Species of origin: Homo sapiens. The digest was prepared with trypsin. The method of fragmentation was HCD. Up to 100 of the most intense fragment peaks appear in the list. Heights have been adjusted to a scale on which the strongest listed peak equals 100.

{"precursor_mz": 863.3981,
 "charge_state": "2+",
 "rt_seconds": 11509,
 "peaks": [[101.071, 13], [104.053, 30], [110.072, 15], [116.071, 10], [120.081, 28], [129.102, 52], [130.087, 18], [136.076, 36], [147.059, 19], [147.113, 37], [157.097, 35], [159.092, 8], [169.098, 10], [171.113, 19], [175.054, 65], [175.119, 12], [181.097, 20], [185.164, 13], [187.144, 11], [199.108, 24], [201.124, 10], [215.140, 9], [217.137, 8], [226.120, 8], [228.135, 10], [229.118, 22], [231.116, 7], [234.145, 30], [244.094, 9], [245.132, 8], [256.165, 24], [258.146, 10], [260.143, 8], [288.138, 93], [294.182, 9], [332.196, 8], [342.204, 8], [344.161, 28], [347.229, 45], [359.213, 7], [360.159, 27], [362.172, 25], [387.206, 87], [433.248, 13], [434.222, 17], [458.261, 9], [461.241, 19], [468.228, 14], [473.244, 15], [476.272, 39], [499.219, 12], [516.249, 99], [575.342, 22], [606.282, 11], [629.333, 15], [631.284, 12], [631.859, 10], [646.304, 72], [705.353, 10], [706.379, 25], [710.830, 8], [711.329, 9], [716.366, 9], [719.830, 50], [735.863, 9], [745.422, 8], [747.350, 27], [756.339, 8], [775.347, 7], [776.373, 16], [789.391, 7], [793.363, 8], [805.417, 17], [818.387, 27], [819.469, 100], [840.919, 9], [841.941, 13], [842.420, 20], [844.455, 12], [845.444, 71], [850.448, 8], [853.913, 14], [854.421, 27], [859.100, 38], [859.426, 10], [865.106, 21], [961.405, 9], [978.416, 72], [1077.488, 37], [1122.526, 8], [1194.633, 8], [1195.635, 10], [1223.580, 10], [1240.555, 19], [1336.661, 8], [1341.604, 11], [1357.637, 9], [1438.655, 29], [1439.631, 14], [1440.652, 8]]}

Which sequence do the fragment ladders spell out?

The precursor at m/z 863.3981, charge 2+, has a neutral mass of 1724.782 Da.

y series read C-terminus first; origin at water plus a proton (19.018):
y1 147.113: +128.095 = K
y(n) 434.222: +287.109 = a gap (could be T + W, in either order)
y(n) 646.304: +212.082 = a gap (could be D + P, in either order)
y(n) 747.350: +101.046 = T
y(n) 818.387: +71.037 = A
y(n) 978.416: +160.029 = C(+57.02)
y(n) 1077.488: +99.072 = V
y(n) 1240.555: +163.067 = Y
y(n) 1341.604: +101.049 = T
y(n) 1438.655: +97.051 = P
Interval from the last y ion to the full peptide (MH+): 287.13 = a gap (could be M + R, or T + W, in either order)

Take a proton (1.007) as the start and read the b series from the N-terminus:
b(n) 175.054: +174.047 = maybe S + S
b(n) 288.138: +113.084 = L/I

That gives [174.047]LPTYVC(cam)AT[212.082][287.109]K; these steps do not settle the rest. Mass does not tell L from I, so L stands for either.

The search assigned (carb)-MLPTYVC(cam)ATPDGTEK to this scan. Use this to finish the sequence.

Gap 174.047 -> (carb)-M (174.046)
Gap 212.082 -> PD (212.080)
Gap 287.109 -> GTE (287.112)
Its calculated mass is 1724.775 Da, and the precursor gives 1724.782.

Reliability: 0.99
Peak identities: immonium M 104.053; y_1-H2O 129.102; y_1-NH3 130.087; immonium Y 136.076; a_1 147.059; y_1 147.113; b_1 175.054; y_2-H2O 258.146; a_2 260.143; b_2 288.138; int(PTY-H2O) 344.161; int(PTY) 362.172; y_4 434.222; int(PTYV) 461.241; b_4-H2O 468.228; b_5-H2O 631.284; y_6 646.304; y_13-H2O++ 710.830; y_13-H2O++ M+1 711.329; y_13++ 719.830; y_7 747.350; y_14++ 776.373; y_8 818.387; y_9-NH3 961.405; y_9 978.416; y_10 1077.488; y_11 1240.555; y_12 1341.604; y_13 1438.655